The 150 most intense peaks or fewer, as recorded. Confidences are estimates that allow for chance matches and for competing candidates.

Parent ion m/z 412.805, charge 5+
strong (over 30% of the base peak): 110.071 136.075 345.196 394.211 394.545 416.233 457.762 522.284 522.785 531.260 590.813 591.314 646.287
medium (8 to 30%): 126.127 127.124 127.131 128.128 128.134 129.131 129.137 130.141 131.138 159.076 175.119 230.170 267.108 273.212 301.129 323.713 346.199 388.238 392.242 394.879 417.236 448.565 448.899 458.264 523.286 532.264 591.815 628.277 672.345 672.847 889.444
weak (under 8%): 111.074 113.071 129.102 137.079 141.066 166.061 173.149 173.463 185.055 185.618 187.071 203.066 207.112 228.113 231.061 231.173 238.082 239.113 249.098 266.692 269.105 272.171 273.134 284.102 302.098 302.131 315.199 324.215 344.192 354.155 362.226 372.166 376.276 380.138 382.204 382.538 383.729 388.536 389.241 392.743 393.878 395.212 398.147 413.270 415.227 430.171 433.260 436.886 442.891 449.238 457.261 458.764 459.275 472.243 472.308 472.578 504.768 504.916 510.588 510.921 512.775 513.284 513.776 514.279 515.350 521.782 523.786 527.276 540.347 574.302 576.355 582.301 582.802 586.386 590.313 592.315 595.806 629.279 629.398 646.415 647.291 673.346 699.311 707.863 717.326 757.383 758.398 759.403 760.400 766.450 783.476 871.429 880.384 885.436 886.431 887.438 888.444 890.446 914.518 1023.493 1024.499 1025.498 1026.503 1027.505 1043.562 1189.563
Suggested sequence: (+229.16)-DADDAYHEMHNK(+229.16)R
Chance of being right: 99%
Modified residues: a TMT 6/10/11-plex tag on the N-terminus and a TMT 6/10/11-plex tag on K12
Elemental formula: C81[13C]8H136N24[15N]2O28S
Matched intensity: 86%
Protein match: Pre-mRNA splicing factor (Srp1)-like protein (CTHT_0045250, G0S9B7)
Protein's organism: Chaetomium thermophilum
Observed mass: 2058.989 Da
Order not fixed by the main ion series: none
Matched peaks: 175.119 y1, 266.692 y2++, 646.415 y3, 323.713 y3++, 783.476 y4, 392.242 y4++, 914.518 y5, 457.762 y5++, 1043.562 y6, 522.284 y6++, 590.813 y7++, 394.211 y7+++, 672.345 y8++, 448.565 y8+++, 707.863 y9++, 472.243 y9+++, 510.588 y10+++, 345.196 b1, 416.233 b2, 531.260 b3, 646.287 b4, 717.326 b5, 880.384 b6, 515.350 y2-NH3, 629.398 y3-NH3, 315.199 y3-NH3++, 766.450 y4-NH3, 383.729 y4-NH3++, 513.776 y6-NH3++, 582.301 y7-NH3++, 628.277 b4-H2O, 699.311 b5-H2O, 388.238 a2, 159.076 internal AD-CO, 187.071 internal AD, 203.066 internal DD-CO, 231.061 internal DD, 239.113 internal HE-CO, 249.098 internal HE-H2O, 267.108 internal HE, 269.105 internal MH, 273.134 internal YH-CO, 301.129 internal YH, 302.098 internal ADD, 372.166 internal AYH, 380.138 internal HEM-H2O, 398.147 internal HEM, 430.171 internal YHE, 472.308 internal NK(+229.16), 110.071 imm. H, 136.075 imm. Y, 230.170 intact tag, 126.127 reporter, 127.124 reporter, 127.131 reporter, 128.128 reporter, 128.134 reporter, 129.131 reporter, 129.137 reporter, 130.141 reporter, 131.138 reporter, 111.074 imm. H M+1, 137.079 imm. Y M+1, 231.173 intact tag M+1, 302.131 internal YH M+1, 324.215 y3++ M+1, 346.199 b1 M+1, 389.241 a2 M+1, 392.743 y4++ M+1, 394.545 y7+++ M+1, 394.879 y7+++ M+2, 395.212 y7+++ M+3, 417.236 b2 M+1, 448.899 y8+++ M+1, 449.238 y8+++ M+2, 458.264 y5++ M+1, 458.764 y5++ M+2, 472.578 y9+++ M+1, 510.921 y10+++ M+1, 514.279 y6-NH3++ M+1, 522.785 y6++ M+1, 523.286 y6++ M+2, 523.786 y6++ M+3, 532.264 b3 M+1, 582.802 y7-NH3++ M+1, 591.314 y7++ M+1, 591.815 y7++ M+2, 592.315 y7++ M+3, 629.279 b4-H2O M+1, 647.291 b4 M+1, 672.847 y8++ M+1, 673.346 y8++ M+2

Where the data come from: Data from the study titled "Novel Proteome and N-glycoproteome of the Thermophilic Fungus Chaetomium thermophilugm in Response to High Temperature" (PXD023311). Sample from Thermochaetoides thermophila. The study asks how the thermophilic fungus Chaetomium thermophilum adapts to high temperature. Mycelia grown for 3 days at the minimum, optimum and maximum growth temperatures (30, 50 and 55 °C) were compared by TMT-labelled quantitative proteomics and HILIC-enriched N-glycoproteomics. The sample: strain: CGMCC 3.17990; material: mycelium; medium: CCM medium; time: 3 days growth; temperature: 30, 50 and 55 °C mixed in one TMT set; fraction: 5. Protease used: trypsin. Acquisition details: instrument Q Exactive Plus, fragmentation HCD.